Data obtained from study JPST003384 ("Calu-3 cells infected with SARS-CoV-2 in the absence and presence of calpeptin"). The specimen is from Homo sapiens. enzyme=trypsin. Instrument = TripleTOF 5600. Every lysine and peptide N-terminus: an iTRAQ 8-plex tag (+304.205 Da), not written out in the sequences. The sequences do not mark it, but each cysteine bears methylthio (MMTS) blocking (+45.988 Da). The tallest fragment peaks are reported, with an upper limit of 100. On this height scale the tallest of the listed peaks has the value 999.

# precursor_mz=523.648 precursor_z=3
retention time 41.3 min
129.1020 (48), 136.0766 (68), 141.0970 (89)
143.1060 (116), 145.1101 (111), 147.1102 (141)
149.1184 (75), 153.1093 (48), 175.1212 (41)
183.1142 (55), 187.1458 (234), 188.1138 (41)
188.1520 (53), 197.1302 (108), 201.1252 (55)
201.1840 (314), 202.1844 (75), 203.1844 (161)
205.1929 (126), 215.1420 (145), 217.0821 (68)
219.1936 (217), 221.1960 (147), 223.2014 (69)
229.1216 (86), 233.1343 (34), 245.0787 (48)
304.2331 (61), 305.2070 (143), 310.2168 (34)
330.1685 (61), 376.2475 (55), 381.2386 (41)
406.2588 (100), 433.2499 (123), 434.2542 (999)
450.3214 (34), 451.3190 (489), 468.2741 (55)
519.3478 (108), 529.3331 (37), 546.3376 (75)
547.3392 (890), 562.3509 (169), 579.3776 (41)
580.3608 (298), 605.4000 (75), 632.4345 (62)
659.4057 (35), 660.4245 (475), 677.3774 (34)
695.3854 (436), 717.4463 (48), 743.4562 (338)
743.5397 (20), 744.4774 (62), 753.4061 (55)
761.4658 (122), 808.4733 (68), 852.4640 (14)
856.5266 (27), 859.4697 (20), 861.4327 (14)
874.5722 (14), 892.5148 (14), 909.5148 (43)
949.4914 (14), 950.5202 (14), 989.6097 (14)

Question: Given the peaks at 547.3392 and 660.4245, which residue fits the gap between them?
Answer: The residue mass of leucine or isoleucine (L/I) is 113.0841, which matches the gap of 113.0853.

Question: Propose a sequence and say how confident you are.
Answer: ELLTLDEK (99%)

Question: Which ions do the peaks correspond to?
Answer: {"internal DE-CO": 217.0821, "internal DE": 245.0787, "internal TLD": 330.1685, "a1": 406.2588, "b1": 434.2542, "y1": 451.3190, "a2": 519.3478, "b2-H2O": 529.3331, "b2": 547.3392, "y2-H2O": 562.3509, "y2": 580.3608, "a3": 632.4345, "b3": 660.4245, "y3-H2O": 677.3774, "y3": 695.3854, "b4-H2O": 743.4562, "b4": 761.4658, "y4": 808.4733, "y5": 909.5148}

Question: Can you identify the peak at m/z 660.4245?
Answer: m/z 660.4245 is labelled b3, which refers to the first 3 residues (ELL), charge 1+.

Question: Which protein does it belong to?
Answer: Small ribosomal subunit protein uS4 (RPS9, P46781), residues 59 to 66.

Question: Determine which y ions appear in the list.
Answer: y1, y2, y3, y4 and y5.